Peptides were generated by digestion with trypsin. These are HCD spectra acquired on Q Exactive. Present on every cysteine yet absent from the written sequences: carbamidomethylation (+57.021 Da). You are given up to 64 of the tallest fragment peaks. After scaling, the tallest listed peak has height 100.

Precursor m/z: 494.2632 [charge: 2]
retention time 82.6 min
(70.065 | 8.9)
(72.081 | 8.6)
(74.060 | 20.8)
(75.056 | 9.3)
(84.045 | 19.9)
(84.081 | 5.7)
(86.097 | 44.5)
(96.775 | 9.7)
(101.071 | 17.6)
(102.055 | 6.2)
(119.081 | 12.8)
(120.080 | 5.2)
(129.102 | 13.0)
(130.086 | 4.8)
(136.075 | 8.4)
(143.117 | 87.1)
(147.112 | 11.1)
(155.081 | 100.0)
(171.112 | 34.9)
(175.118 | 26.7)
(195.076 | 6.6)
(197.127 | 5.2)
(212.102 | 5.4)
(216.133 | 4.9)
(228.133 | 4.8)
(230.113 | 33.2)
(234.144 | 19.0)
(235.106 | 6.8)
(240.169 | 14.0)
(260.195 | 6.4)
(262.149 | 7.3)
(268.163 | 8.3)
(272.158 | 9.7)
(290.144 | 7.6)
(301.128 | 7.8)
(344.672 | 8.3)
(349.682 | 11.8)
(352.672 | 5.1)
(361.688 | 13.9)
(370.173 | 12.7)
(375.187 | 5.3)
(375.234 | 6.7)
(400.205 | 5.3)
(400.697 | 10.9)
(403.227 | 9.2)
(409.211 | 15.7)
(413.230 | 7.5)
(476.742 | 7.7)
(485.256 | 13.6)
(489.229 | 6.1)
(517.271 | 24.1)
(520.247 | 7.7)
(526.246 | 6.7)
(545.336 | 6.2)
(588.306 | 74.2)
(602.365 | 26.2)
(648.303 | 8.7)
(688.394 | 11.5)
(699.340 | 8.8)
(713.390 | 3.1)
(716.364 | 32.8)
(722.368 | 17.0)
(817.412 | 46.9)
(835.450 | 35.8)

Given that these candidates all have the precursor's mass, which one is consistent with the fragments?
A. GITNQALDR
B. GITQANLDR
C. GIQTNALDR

B

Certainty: near certain, 99%
What each peak is: 74.060 [T immonium]; 84.045 [Q-17 immonium]; 86.097 [L/I immonium]; 101.071 [Q immonium]; 143.117 [a2]; 171.112 [b2]; 175.118 [y1]; 212.102 [internal TQ-18]; 228.133 [internal NL]; 230.113 [internal TQ]; 272.158 [b3]; 290.144 [y2]; 349.682 [y6-18^2]; 400.205 [y7-18^2]; 400.697 [y7-17^2]; 403.227 [y3]; 409.211 [y7^2]; 485.256 [parent-18^2]; 517.271 [y4]; 588.306 [y5]; 699.340 [y6-17]; 716.364 [y6]; 817.412 [y7]